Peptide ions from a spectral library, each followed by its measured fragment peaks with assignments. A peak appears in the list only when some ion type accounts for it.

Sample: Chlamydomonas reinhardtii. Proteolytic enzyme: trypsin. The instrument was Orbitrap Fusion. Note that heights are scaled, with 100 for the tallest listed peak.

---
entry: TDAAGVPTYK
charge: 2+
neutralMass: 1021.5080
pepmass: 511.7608
mz: [129.066,129.102,136.076,147.113,169.134,189.087,197.128,217.082,270.108,288.119,310.176,359.156,411.223,490.265,508.276,607.346,664.366,735.404,806.441,921.467]
intensity: [8,13,14,13,58,36,57,92,6,41,21,7,9,9,100,7,72,53,61,9]
ion: ["internal AG","y1-H2O","Y immonium","y1","internal VP-CO","a2","internal VP","b2","b3-H2O","b3","y2","b4","y3","y4-H2O","y4","y5","y6","y7","y8","y9"]
Assignment confidence: almost certain, 99%

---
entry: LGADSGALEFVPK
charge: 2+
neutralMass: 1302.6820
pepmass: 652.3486
mz: [171.113,244.165,357.176,732.428,860.487,1062.552,1190.606]
intensity: [45,100,19,22,31,13,26]
ion: ["b2","y2","b4","y6","y8","y10","y12"]
Assignment confidence: almost certain, 99%

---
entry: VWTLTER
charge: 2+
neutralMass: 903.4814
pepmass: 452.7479
mz: [159.092,175.119,258.160,286.155,301.169,405.209,518.293,619.341,805.420]
intensity: [14,9,24,28,6,17,19,100,23]
ion: ["W immonium","y1","a2","b2","y5-H2O^2","y3","y4","y5","y6"]
Assignment confidence: almost certain, 99%